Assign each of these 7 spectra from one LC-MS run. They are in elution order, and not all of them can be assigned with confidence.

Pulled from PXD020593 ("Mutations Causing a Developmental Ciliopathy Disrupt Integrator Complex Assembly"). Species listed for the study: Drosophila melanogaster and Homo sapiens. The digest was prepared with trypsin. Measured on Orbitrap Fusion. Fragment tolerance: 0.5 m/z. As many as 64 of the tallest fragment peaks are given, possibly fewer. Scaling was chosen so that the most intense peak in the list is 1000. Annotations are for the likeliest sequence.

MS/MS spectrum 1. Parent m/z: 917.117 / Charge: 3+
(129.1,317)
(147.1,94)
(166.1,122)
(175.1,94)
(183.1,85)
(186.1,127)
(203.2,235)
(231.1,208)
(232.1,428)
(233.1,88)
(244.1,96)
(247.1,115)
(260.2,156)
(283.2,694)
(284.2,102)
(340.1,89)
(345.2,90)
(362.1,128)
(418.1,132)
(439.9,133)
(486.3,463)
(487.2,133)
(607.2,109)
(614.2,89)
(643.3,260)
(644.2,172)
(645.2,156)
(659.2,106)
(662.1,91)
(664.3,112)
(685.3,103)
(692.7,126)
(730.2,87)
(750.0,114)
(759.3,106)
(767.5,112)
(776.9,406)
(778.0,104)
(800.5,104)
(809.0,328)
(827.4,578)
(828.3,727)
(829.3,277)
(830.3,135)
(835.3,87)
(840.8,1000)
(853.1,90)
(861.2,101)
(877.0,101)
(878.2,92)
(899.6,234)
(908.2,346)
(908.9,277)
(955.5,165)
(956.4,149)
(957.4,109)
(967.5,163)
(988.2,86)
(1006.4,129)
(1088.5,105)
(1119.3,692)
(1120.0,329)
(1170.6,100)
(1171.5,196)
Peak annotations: y1-H2O at 129.1 | y1 at 147.1 | a2 at 203.2 | b2 at 231.1 | y2 at 260.2 | y4 at 486.3 | y4 M+1 at 487.2 | y5 at 614.2 | y12²⁺ at 664.3 | y6 at 685.3 | y15²⁺ at 776.9 | y7 at 800.5 | y26³⁺ at 840.8 | y18²⁺ at 899.6 | y20²⁺ at 1006.4 | y23²⁺ at 1119.3
What it could be:
* TEPGKPGAVDSSAPAGGNQNNN[+0.9840]AKPEIK 0.65
* TEPGKPGAVDSSAPAGGNQN[+0.9840]NNAKPEIK 0.10
* TEPGKPGAVDSSAPAGGN[+0.9840]QNNNAKPEIK 0.10
* TEPGKPGAVDSSAPAGGNQNN[+0.9840]NAKPEIK 0.10
The peaks do not settle the modification site.

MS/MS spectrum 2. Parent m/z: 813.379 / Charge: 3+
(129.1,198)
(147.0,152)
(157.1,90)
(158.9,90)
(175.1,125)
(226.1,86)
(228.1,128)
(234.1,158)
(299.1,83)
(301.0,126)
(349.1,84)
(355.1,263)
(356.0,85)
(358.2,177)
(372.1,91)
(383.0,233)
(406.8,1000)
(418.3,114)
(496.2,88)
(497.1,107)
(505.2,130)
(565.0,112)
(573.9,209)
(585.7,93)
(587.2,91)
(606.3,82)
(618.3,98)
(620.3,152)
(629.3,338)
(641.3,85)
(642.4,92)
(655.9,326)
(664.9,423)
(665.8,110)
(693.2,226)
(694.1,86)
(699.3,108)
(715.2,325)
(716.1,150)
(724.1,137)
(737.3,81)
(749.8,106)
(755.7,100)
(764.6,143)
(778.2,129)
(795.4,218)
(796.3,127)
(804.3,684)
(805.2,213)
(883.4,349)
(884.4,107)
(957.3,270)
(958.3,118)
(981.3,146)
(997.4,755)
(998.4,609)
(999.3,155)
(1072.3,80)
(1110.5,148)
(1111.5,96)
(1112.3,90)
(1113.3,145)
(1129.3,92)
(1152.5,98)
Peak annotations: b2 at 158.9 | y1 at 175.1 | y7²⁺ at 358.2 | y8²⁺ at 406.8 | y5 at 505.2 | b12²⁺ at 565.0 | y6 at 618.3 | b13-H2O²⁺ at 620.3 | b13²⁺ at 629.3 | b6 at 641.3 | b14²⁺ at 664.9 | y7 at 715.2 | y7 M+1 at 716.1 | b16²⁺ at 778.2 | y9 at 883.4 | y9 M+1 at 884.4 | b10 at 957.3 | b10 M+1 at 958.3 | y10 at 997.4 | y10 M+1 at 998.4 | b11 at 1072.3 | y11 at 1110.5 | y11 M+1 at 1111.5 | b12 at 1129.3
What it could be:
* SAEEHSTSGAN[+0.9840]GQAINAPPLSGGER 0.85
* none of these 0.15
Theoretical neutral mass: 2437.1106 Da | Backbone bonds with an ion: 14 of 24 | Order not shown by the fragments: S1-A2, E3-S6, T7-A10, S21-E24

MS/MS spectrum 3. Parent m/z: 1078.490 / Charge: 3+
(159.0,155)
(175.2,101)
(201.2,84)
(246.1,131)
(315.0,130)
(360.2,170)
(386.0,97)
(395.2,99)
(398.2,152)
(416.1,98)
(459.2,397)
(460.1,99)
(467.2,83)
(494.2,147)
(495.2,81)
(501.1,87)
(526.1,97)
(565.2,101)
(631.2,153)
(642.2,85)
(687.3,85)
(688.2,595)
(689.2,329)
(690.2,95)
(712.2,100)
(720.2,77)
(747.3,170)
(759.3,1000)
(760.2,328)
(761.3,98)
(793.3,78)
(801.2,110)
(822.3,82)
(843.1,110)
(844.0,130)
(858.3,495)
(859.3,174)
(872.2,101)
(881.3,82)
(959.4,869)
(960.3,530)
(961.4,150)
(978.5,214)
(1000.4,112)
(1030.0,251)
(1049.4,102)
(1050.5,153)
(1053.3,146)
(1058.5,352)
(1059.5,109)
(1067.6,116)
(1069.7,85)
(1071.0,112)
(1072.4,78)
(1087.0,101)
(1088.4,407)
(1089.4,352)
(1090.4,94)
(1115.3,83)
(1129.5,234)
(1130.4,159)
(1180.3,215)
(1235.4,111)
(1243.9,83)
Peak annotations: b2 at 159.0 | y1 at 175.2 | y2 at 246.1 | b4-H2O at 315.0 | y4 at 360.2 | b5-H2O at 416.1 | y5 at 459.2 | y5 M+1 at 460.1 | y13²⁺ at 565.2 | y7 at 631.2 | y8 at 688.2 | y8 M+1 at 689.2 | b9 at 747.3 | y9 at 759.3 | y9 M+1 at 760.2 | y19²⁺ at 844.0 | y10 at 858.3 | y10 M+1 at 859.3 | y11 at 959.4 | y11 M+1 at 960.3 | y23²⁺ at 1030.0 | y12 at 1058.5 | y12 M+1 at 1059.5 | parent-H2O³⁺ at 1072.4 | y24²⁺ at 1087.0 | b25²⁺ at 1088.4 | y13 at 1129.5 | y13 M+1 at 1130.4 | y28²⁺ at 1243.9
What it could be:
* SASSTGANAGAGEDGKADAQN[+0.9840]GGEAVTVAGGDVGGAR 0.95
Theoretical neutral mass: 3232.4464 Da | Backbone bonds with an ion: 16 of 36 | Order not shown by the fragments: S1-A2, S3-A9, G10-E13, G15-D18, A19-E24, G31-D32

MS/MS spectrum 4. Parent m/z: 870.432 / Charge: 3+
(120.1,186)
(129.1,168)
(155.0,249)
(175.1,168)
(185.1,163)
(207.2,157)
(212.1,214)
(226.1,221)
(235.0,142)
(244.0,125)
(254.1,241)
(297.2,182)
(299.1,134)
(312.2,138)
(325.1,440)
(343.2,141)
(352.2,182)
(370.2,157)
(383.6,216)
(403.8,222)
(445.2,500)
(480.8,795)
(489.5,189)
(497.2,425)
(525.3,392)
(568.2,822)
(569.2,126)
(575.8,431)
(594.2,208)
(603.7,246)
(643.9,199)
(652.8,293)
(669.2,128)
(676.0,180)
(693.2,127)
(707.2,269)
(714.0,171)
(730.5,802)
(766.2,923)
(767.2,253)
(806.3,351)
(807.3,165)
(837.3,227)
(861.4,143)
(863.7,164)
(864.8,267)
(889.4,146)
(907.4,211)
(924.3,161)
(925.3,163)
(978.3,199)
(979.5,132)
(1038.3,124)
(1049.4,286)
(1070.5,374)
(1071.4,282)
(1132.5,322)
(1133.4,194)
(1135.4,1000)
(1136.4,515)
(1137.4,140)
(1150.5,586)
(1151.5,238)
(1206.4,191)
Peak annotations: y1 at 175.1 | y2 at 312.2 | y7²⁺ at 383.6 | b8²⁺ at 403.8 | y4 at 497.2 | b11²⁺ at 525.3 | y18³⁺ or y11²⁺ at 568.2 | b12²⁺ at 575.8 | b6 at 594.2 | y12²⁺ at 603.7 | b14-H2O²⁺ at 643.9 | b14²⁺ at 652.8 | y6 at 669.2 | b15-H2O²⁺ at 693.2 | b7 at 707.2 | y15²⁺ at 730.5 | y7 at 766.2 | y7 M+1 at 767.2 | b8 at 806.3 | b8 M+1 at 807.3 | y8 at 837.3 | b9-H2O at 889.4 | b9 at 907.4 | y9 at 924.3 | b10 at 978.3 | b10 M+1 at 979.5 | y10 at 1038.3 | b11 at 1049.4 | b12-H2O at 1132.5 | y11 at 1135.4 | y11 M+1 at 1136.4 | b12 at 1150.5 | b12 M+1 at 1151.5 | y12 at 1206.4
What it could be:
* HNN[+0.9840]GGLLVTAATPGVAPNSAPGDANHR 0.80
* HN[+0.9840]NGGLLVTAATPGVAPNSAPGDANHR 0.10
The peaks do not settle the modification site.

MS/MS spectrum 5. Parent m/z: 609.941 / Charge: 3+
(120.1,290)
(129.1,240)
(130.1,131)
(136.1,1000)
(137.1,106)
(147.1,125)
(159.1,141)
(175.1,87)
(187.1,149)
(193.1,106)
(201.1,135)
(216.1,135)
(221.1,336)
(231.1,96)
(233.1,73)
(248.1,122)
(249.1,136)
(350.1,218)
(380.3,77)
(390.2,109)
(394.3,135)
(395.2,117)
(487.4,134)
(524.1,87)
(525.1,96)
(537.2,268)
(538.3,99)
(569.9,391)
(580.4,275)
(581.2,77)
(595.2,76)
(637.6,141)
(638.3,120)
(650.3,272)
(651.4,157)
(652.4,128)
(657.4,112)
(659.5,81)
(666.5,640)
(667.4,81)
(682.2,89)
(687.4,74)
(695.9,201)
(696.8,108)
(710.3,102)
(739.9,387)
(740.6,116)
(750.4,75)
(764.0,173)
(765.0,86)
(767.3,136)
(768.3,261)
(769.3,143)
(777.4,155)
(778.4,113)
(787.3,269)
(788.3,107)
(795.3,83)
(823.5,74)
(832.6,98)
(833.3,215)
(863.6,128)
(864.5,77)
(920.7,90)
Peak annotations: imm(F) at 120.1 | imm(Y) at 136.1 | imm(W) at 159.1 | y1 at 175.1 | a2 at 193.1 | b2 at 221.1 | b3 at 350.1 | y4 at 390.2 | y7²⁺ at 394.3 | y8²⁺ at 487.4 | y5 at 537.2 | y5 M+1 at 538.3 | y10²⁺ at 580.4 | y6 at 650.3 | y12²⁺ at 666.5 | y13²⁺ at 739.9 | y7 at 787.3 | y7 M+1 at 788.3 | y15²⁺ at 833.3
What it could be:
* YGEFGN[+0.9840]GEWHLFSGAR 0.90
Theoretical neutral mass: 1826.8012 Da | Backbone bonds with an ion: 11 of 15 | Order not shown by the fragments: G5-N6, G7-E8, S13-A15

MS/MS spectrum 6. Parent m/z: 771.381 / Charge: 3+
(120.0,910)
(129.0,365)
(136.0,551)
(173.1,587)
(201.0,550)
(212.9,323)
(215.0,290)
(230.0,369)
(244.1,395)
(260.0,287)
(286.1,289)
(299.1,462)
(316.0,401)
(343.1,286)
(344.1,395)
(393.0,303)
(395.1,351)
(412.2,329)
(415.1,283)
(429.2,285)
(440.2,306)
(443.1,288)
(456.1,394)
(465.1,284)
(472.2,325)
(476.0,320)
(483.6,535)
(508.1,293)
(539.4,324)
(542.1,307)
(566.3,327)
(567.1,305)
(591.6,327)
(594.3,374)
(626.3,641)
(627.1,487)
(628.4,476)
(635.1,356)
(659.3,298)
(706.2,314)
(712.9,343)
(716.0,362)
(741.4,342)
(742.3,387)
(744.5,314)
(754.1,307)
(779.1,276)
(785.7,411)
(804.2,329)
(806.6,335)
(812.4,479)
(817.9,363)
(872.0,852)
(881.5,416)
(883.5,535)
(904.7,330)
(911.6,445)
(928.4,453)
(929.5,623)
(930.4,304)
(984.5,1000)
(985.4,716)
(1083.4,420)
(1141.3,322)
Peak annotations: b2 at 230.0 | y3-NH3 at 286.1 | a3 at 316.0 | b6²⁺ at 343.1 | b3 at 344.1 | a4 at 429.2 | y11²⁺ at 542.1 | y7 at 741.4 | y8 at 812.4 | y17²⁺ at 872.0 | y9 at 883.5 | y18²⁺ at 928.4 | y10 at 984.5 | y10 M+1 at 985.4
What it could be:
* NN[+0.9840]NIIDMVQDAVTAALSHTGAR 0.60
* N[+0.9840]NNIIDMVQDAVTAALSHTGAR 0.40
The peaks do not settle the modification site.

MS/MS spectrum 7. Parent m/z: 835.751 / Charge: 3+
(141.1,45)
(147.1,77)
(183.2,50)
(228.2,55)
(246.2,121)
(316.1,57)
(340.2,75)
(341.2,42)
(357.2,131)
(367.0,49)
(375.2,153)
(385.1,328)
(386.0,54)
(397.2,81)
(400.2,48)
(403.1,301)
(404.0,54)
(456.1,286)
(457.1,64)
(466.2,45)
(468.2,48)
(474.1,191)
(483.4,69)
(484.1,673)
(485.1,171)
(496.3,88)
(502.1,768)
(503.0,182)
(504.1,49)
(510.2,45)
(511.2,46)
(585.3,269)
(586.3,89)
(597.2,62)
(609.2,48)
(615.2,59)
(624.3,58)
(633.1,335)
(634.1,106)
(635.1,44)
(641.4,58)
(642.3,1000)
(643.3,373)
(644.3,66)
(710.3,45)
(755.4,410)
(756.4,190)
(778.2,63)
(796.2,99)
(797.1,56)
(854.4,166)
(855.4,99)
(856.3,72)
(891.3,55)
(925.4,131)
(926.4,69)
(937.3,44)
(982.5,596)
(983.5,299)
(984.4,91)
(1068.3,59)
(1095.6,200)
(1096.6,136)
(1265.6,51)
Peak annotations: y1 at 147.1 | y2-H2O at 228.2 | y2 at 246.2 | b3 at 316.1 | y3-H2O at 357.2 | y3 at 375.2 | b4-H2O at 385.1 | b4-H2O M+1 at 386.0 | b4 at 403.1 | b4 M+1 at 404.0 | a5 at 474.1 | b5-H2O at 484.1 | b5-H2O M+1 at 485.1 | b5 at 502.1 | b5 M+1 at 503.0 | y5 at 585.3 | y5 M+1 at 586.3 | b6 at 633.1 | b6 M+1 at 634.1 | y6 at 642.3 | y6 M+1 at 643.3 | y15-H2O²⁺ at 710.3 | y7 at 755.4 | y7 M+1 at 756.4 | b7-H2O at 778.2 | b7 at 796.2 | b7 M+1 at 797.1 | y8 at 854.4 | y9 at 925.4 | y9 M+1 at 926.4 | y10 at 982.5 | y10 M+1 at 983.5 | b10 at 1068.3 | y11 at 1095.6 | y11 M+1 at 1096.6 | y13 at 1265.6
What it could be:
* C[+39.9949]DGSVMYSQGATGLIGAVLGPIEVK 0.70
* none of these 0.30